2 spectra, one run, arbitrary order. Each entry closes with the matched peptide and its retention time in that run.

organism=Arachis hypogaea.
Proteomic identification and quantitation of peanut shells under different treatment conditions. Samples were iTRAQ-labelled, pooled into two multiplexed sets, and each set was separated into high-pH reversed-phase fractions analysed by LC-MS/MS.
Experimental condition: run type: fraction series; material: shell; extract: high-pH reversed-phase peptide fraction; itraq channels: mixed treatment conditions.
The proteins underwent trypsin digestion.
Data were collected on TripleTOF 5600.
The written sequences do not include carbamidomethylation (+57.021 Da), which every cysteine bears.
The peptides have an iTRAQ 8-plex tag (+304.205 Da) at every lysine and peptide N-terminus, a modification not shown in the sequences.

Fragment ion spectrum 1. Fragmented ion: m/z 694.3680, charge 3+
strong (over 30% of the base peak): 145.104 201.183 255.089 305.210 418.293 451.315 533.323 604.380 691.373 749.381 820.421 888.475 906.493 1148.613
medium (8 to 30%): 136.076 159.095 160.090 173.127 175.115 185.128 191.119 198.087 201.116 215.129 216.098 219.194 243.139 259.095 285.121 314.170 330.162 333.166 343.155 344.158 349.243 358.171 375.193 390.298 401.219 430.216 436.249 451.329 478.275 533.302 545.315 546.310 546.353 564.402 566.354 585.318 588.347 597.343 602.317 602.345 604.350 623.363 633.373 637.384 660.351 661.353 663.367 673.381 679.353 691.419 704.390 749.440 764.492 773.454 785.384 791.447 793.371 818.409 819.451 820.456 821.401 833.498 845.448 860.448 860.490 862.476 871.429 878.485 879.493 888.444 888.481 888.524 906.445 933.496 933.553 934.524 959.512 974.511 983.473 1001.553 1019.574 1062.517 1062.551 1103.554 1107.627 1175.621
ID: LN(+0.98)ASQSLELAFNIAER - very high
Identified fragments:
ion	m/z
b1+	418.29
b2+	533.32
y7+	820.42
y6+	749.38
b6+	906.49
b8+	1148.61
b6-H2O+	888.48
intact tag	305.21
y9+	1062.55
b3+	604.35
a1+	390.30
a5+	791.45
y1+	175.12
internal SLE	330.16
y3-NH3+	358.17
y8+	933.50
internal ELA	314.17
y5+	602.32
b4-H2O+	673.38
b7+	1019.57
b5+	819.45
y3+	375.19
a6+	878.49
y10+	1175.62
b7-H2O+	1001.55
Eluted at 53.2 min

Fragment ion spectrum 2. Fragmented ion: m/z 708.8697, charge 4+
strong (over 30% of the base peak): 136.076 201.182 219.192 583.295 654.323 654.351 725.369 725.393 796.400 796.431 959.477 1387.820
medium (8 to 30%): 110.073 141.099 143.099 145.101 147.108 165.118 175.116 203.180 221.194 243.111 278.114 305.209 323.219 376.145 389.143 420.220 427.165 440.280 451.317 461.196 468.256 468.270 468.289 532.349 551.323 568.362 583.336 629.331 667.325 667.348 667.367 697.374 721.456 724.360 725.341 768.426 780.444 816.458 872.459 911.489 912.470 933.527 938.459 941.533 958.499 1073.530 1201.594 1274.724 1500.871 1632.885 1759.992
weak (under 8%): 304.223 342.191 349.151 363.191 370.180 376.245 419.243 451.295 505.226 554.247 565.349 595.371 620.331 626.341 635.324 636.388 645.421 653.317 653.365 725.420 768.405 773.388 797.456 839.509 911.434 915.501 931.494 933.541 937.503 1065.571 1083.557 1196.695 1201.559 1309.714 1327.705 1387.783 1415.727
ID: YDAAAYNQMILNARPN(+0.98)GVNK - high
Identified fragments:
ion	m/z
immonium Y	136.08
b2+	583.30
b5+	796.40
b4+	725.37
b3+	654.35
b6+	959.48
y4+	721.46
y11+	1500.87
y1+	451.32
b1+	468.27
a1+	440.28
y12++	816.46
y9+	1274.72
intact tag	305.21
a4+	697.37
y6+	933.53
y13+	1759.99
b7+	1073.53
b8+	1201.59
y14++	937.50
internal AYN	349.15
a3+	626.34
y10+	1387.78
Eluted at 25.7 min